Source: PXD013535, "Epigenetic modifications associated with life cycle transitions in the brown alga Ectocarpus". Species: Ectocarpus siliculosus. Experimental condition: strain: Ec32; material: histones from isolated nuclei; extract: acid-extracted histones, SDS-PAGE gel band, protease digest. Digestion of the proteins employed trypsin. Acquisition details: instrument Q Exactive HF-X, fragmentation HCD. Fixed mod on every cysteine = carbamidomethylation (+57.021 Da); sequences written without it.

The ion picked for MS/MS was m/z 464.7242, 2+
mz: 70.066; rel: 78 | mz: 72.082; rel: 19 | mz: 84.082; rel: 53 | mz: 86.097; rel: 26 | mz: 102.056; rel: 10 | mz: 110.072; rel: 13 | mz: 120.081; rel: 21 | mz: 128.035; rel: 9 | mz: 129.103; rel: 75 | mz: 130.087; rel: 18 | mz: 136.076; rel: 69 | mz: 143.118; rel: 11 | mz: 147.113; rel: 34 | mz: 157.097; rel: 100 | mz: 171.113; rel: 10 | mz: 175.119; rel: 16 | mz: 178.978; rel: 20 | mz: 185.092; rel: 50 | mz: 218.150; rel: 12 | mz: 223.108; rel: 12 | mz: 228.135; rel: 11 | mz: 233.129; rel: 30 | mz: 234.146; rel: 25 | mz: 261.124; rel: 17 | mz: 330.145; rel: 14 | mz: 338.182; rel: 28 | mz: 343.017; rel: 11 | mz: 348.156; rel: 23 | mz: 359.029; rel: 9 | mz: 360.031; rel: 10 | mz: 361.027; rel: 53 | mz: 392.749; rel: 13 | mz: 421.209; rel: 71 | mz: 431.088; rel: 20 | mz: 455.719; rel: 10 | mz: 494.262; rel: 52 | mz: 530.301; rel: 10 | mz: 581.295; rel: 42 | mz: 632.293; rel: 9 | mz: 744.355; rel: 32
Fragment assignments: 70.066 is imm(P) | 84.082 is imm(K-NH3) | 129.103 is y1-H2O | 130.087 is y1-NH3 | 136.076 is imm(Y) | 147.113 is y1 | 157.097 is a2 | 185.092 is b2 | 233.129 is int. PY-CO | 234.146 is y2 | 261.124 is int. PY | 330.145 is b3-H2O | 348.156 is b3 | 421.209 is y7++ | 455.719 is precursor-H2O++ | 494.262 is y4 | 581.295 is y5 | 744.355 is y6
ID: SPYSPYSK 99%
Mods: none | Molecular formula: C43H61N9O14 | Monoisotopic mass: 927.4338 Da | Explained intensity: 69% | Cleavages seen: 6 of 7 | Source protein: Extrinsic protein in photosystem II (Esi_0099_0089, D8LUC2) | Taxon: Ectocarpus siliculosus | Specificity: one end was not made by the enzyme | Residues the ladder does not order: P5-Y6